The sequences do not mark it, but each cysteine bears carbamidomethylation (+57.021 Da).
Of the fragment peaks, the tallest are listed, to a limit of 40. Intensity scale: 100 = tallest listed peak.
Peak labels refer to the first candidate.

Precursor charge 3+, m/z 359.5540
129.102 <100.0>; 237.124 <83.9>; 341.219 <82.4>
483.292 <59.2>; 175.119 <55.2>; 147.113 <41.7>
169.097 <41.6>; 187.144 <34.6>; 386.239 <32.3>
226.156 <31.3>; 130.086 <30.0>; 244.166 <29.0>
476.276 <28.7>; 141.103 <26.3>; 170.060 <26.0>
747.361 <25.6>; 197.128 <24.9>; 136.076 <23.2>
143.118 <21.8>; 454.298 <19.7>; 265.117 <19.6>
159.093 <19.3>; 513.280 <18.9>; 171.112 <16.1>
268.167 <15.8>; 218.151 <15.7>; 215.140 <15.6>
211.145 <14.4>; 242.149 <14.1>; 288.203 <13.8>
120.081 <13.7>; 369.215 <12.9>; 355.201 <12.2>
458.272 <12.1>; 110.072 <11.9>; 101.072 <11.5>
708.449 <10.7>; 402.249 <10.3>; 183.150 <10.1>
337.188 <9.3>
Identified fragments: 147.113 = y1 +K, 218.151 = y2 +A, 386.239 = y4 +PA, 483.292 = y5 +P, 242.149 = y5(2+), 708.449 = y7 +PK, 169.097 = b2 +PA, 268.167 = b3 +V, 369.215 = b4 +T, 129.102 = y1-H2O, 130.086 = y1-NH3, 141.103 = a2, 341.219 = a4, 337.188 = int PPAA
Call: PAVTPKPPAAK [0.99]
Elemental formula: C50H85N13O13 | Theoretical neutral mass: 1075.6390 Da | Share of listed intensity explained: 45% | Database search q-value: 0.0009 | Neutral mass: 1075.640 Da | Residues whose order the peaks leave open: P1-A2, P5-K6, P8-A9

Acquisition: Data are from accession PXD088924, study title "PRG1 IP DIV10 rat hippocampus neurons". The sample is from Rattus norvegicus. Experimental condition: material: primary hippocampal neurons, immunoprecipitate; time: 10 days in vitro. The digestion used trypsin. The data come from Q Exactive HF-X. Multiply charged fragments may be listed at their singly charged m/z, since the data were charge-deconvoluted.